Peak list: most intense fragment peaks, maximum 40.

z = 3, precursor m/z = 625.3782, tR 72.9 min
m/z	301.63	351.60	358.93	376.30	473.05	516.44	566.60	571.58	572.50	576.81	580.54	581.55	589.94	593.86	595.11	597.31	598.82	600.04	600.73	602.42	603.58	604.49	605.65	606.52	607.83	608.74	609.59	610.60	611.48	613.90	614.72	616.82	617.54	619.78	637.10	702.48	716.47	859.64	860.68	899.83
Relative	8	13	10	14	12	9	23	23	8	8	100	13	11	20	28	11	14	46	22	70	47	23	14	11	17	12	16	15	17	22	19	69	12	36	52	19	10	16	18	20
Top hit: [+229.1629]-K[+229.1629]EVESQLPEK[+229.1629] (prob. 0.99)
Monoisotopic mass: 1873.1129 Da
Precursor error: -0.1 ppm
Share of listed intensity explained: 34%
Cleavages seen: 6 of 9
Precursor neutral mass: 1873.113 Da
Peak identities:
358.93: b2++
376.30: y1
473.05: b4++
516.44: b5++
580.54: b6++
602.42: y3
619.78: parent-H2O+++
637.10: b7++
716.47: b2

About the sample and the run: The sample was prepared from Homo sapiens. Digest: trypsin. Peptides were fragmented with CID and the spectra were recorded on Orbitrap Fusion Lumos. MS2 resolution: low (0.5 m/z tolerance).